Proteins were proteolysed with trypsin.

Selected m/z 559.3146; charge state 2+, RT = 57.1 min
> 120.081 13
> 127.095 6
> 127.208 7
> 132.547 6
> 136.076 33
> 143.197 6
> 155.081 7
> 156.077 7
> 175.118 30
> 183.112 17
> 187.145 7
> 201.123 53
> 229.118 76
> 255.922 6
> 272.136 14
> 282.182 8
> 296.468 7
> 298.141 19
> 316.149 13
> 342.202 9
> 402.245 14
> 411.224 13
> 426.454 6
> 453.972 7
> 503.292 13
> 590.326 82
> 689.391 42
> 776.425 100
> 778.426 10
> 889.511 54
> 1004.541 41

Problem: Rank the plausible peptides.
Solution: IDLSVSTLNR 0.99

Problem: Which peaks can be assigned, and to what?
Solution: y1 at 175.118, y3 at 402.245, y4 at 503.292, y5 at 590.326, y6 at 689.391, y7 at 776.425, y8 at 889.511, y9 at 1004.541, b2 at 229.118, b3 at 342.202, y2-NH3 at 272.136, b4-H2O at 411.224, a2 at 201.123, DLS-H2O internal at 298.141, DLS internal at 316.149

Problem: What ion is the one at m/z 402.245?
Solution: What appears at m/z 402.245 is y3, namely the last 3 residues (LNR), charge 1+.

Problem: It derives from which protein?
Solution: Uncharacterized protein (PTSG_11402, F2UTF7, Salpingoeca rosetta), residues 195 to 204 (shared; other genes: 2).

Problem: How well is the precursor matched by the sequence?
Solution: The mass error is +0.7 ppm, as the calculated m/z is 559.3142.